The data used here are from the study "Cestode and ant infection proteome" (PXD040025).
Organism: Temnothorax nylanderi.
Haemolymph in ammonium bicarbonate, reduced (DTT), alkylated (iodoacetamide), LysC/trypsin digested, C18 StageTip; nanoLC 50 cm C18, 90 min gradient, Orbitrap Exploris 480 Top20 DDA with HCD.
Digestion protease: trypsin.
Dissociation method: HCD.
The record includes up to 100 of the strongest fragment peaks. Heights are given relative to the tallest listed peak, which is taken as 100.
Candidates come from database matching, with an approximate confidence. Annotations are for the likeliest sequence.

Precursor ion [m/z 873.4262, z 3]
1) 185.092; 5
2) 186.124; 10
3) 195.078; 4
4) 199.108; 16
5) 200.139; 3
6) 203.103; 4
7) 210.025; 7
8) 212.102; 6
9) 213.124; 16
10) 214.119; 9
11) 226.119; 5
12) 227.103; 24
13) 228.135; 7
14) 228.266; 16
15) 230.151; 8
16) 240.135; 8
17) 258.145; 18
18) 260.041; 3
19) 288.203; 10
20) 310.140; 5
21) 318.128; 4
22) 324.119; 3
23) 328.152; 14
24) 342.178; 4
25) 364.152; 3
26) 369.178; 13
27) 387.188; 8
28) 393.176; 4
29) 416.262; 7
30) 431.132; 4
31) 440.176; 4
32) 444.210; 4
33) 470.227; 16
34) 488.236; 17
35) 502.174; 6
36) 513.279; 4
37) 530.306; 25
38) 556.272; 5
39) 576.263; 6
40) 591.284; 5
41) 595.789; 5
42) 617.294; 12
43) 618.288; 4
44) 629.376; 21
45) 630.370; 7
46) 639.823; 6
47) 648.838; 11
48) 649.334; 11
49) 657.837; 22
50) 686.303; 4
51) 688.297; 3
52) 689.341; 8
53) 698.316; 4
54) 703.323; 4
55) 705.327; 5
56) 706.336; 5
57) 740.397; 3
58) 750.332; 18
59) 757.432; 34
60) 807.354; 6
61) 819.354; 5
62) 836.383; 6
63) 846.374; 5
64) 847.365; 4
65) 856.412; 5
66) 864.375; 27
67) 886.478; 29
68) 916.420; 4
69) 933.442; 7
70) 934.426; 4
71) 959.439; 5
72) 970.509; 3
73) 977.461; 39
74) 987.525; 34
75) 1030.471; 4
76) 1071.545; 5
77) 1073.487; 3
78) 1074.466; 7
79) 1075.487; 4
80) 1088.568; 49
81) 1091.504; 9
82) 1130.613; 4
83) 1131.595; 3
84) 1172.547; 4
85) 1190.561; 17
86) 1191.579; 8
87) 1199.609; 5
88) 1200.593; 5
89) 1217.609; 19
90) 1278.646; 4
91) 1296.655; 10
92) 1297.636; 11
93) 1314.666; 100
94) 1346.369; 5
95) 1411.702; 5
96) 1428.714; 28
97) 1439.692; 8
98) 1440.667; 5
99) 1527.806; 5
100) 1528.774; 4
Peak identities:
m/z 288.203: y2
m/z 416.262: y3
m/z 530.306: y4
m/z 629.376: y5
m/z 757.432: y6
m/z 886.478: y7
m/z 987.525: y8
m/z 1088.568: y9
m/z 1217.609: y10
m/z 1314.666: y11
m/z 657.837: y11++
m/z 1428.714: y12
m/z 258.145: b2
m/z 387.188: b3
m/z 488.236: b4
m/z 750.332: b6
m/z 864.375: b7
m/z 977.461: b8
m/z 1091.504: b9
m/z 1190.561: b10
m/z 513.279: y4-NH3
m/z 1071.545: y9-NH3
m/z 1199.609: y10-H2O
m/z 1200.593: y10-NH3
m/z 1296.655: y11-H2O
m/z 1297.636: y11-NH3
m/z 648.838: y11-H2O++
m/z 240.135: b2-H2O
m/z 369.178: b3-H2O
m/z 470.227: b4-H2O
m/z 617.294: b5-H2O
m/z 1073.487: b9-H2O
m/z 1074.466: b9-NH3
m/z 230.151: a2
m/z 836.383: a7
m/z 185.092: internal-TT-H2O
m/z 186.124: internal-NV-CO
m/z 199.108: internal-PE-CO
m/z 200.139: internal-NL-CO
m/z 203.103: internal-TT
m/z 212.102: internal-NP
m/z 214.119: internal-NV
m/z 227.103: internal-PE
m/z 228.135: internal-NL
m/z 310.140: internal-PET-H2O
m/z 318.128: internal-SET
m/z 328.152: internal-PET
m/z 342.178: internal-NLN
m/z 364.152: internal-TFD
m/z 686.303: internal-PETTEQ
m/z 649.334: y11-H2O++ M+1
Peptide call: (+57.02)-LSETFDNLNVNPETTEQVNQLR, probability 75%
Neutral mass: 2617.257 Da